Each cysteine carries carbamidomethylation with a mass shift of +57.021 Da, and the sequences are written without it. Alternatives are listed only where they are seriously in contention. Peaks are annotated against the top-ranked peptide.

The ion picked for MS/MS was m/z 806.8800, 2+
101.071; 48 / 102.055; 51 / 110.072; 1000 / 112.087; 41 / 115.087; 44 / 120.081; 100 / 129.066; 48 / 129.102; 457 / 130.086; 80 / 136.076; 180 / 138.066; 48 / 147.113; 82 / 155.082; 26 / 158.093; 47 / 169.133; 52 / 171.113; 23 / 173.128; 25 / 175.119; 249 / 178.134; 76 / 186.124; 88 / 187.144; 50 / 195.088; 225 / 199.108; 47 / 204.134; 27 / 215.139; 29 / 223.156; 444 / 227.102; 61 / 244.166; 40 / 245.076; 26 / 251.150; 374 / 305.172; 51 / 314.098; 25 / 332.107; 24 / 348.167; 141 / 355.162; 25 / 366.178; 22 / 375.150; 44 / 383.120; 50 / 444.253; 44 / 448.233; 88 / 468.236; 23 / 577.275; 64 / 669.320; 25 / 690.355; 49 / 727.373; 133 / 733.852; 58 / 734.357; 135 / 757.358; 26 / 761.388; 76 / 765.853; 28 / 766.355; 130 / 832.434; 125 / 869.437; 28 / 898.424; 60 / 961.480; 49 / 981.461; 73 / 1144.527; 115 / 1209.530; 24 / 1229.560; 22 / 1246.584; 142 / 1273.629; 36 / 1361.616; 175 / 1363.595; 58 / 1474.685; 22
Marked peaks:
ion	m/z
y1	175.12
y3	448.23
y4	577.28
y5	690.36
y6	761.39
y7	832.43
y8	961.48
y11	1246.58
y12	1361.62
y13	1474.69
b2	251.15
b3	366.18
y1-NH3	158.09
y11-NH3	1229.56
b3-H2O	348.17
a2	223.16
Imm-E	102.06
Imm-H	110.07
Imm-R-NH3	112.09
Best candidate: HLDGNNEAALECLR with an M+1 precursor 90%
Elemental formula: C65H106N22O24S | Intensity explained: 51% | From protein: Interferon-induced protein with tetratricopeptide repeats 3 (IFIT3, O14879) | Protein positions: 62-75 | Neutral mass: 1611.745 Da (M+1 peak) | Residues the ladder does not order: G4-N6, C12-L13

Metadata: The origin of the sample is Homo sapiens. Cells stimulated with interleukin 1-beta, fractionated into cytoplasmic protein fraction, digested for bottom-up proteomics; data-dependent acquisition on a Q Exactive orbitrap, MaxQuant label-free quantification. Sample conditions: material: primary fibroblasts; treatment: interleukin 1-beta; extract: cytoplasmic fraction; method: Q Exactive, data-dependent, label-free. Digestion was done with trypsin. The experiment used HCD for fragmentation.